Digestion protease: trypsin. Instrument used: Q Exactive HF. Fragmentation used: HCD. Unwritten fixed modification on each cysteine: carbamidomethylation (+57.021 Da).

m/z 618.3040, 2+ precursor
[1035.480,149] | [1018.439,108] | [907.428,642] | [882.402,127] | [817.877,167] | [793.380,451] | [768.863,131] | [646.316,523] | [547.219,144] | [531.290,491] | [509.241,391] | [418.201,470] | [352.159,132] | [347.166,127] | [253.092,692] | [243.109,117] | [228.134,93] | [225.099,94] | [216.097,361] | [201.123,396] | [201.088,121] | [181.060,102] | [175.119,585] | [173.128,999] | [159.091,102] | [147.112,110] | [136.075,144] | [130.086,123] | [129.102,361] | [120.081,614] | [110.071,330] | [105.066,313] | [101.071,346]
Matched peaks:
y1: 175.119
y3: 347.166
y4: 418.201
y5: 531.290
y6: 646.316
y7: 793.380
y8: 907.428
y9: 1035.480
b2: 201.123
y9-H2O²⁺: 509.241
a2: 173.128
internal QN: 243.109
immonium Q: 101.071
immonium F: 120.081
Peptide: SLQNFDIAGDR - 0.99
Mods: none; Chemical formula: C52H82N16O19; Theoretical neutral mass: 1234.5942 Da; Precursor mass error: -0.6 ppm; Bond coverage: 8 of 10; Measured neutral mass: 1234.593 Da; Residues whose order the peaks leave open: S1-L2, G9-D10